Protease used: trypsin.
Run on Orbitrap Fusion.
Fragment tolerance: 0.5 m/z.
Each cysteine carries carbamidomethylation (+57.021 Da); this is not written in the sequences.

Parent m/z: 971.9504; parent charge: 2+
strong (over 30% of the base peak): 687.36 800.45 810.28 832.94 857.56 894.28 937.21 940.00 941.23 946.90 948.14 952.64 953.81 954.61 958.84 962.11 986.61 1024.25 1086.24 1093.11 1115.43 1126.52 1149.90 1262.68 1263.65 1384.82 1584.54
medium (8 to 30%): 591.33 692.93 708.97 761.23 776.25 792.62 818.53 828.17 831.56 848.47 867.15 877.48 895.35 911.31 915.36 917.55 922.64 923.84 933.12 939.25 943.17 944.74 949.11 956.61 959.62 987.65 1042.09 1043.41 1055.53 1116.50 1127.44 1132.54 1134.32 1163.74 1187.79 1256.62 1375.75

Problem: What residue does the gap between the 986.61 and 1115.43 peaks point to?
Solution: Gap 128.82: glutamate (E), residue mass 129.04.

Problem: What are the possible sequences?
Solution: ASM[+15.9949]DM[+15.9949]IFEEGLDNVIAR
Match probability: 0.99

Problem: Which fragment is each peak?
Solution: [(687.36, "y(6)"), (800.45, "y(7)"), (857.56, "y(8)"), (986.61, "y(9)"), (1115.43, "y(10)"), (1262.68, "y(11)"), (1375.75, "y(12)"), (828.17, "b(7)"), (1086.24, "b(9)"), (1256.62, "b(11)"), (1584.54, "b(14)"), (810.28, "b(7)-H2O"), (939.25, "b(8)-H2O"), (987.65, "y(9) iso1"), (1116.50, "y(10) iso1"), (1263.65, "y(11) iso1")]